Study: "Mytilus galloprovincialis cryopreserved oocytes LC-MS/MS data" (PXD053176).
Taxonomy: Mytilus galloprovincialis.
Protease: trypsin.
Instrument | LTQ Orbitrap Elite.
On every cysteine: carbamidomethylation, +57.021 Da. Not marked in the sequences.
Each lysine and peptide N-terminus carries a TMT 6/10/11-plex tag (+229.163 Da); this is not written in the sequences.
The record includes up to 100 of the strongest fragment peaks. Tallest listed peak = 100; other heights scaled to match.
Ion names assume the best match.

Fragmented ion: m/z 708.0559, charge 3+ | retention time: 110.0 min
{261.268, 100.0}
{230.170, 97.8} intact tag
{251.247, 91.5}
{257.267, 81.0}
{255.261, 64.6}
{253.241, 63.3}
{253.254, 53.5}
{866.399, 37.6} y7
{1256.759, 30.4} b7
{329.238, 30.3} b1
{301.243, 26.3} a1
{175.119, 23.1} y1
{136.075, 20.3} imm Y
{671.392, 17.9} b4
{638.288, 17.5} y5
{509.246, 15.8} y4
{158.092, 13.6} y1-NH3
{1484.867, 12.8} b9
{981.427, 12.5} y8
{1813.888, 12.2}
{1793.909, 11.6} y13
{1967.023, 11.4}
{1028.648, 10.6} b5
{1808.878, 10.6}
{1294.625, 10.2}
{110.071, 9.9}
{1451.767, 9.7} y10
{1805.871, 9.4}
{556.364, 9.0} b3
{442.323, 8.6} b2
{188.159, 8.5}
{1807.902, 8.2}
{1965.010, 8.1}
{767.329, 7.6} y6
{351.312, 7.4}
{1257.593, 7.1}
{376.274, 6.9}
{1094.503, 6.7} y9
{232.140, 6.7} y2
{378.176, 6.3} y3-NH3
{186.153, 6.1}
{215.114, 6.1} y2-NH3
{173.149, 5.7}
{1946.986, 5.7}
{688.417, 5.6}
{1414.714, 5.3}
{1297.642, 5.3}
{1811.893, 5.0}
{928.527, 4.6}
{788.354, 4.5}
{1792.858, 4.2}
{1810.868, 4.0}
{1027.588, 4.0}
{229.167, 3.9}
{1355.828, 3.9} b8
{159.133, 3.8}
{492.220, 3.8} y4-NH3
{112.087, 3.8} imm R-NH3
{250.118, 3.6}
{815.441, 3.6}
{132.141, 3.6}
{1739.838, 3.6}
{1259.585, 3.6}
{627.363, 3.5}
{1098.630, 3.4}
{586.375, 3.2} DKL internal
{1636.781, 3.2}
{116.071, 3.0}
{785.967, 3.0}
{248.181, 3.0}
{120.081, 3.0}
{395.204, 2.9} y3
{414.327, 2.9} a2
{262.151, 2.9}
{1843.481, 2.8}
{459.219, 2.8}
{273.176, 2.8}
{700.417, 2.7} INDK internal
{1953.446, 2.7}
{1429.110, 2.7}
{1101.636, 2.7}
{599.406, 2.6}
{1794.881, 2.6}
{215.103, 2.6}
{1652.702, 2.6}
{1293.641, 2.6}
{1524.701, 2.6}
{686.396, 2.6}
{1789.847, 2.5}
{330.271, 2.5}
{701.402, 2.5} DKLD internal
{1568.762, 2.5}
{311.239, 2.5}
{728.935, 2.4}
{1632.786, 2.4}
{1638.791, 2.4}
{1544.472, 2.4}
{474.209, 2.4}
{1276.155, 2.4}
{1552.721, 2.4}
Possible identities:
- VINDKLDVEENYGR: 99%
Modified residues: only the fixed ones
Molecular formula: C87[13C]8H154N22[15N]2O30
Calculated monoisotopic mass: 2121.1472 Da
Bonds covered: 13 of 13
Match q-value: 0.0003
Residues the ladder does not order: none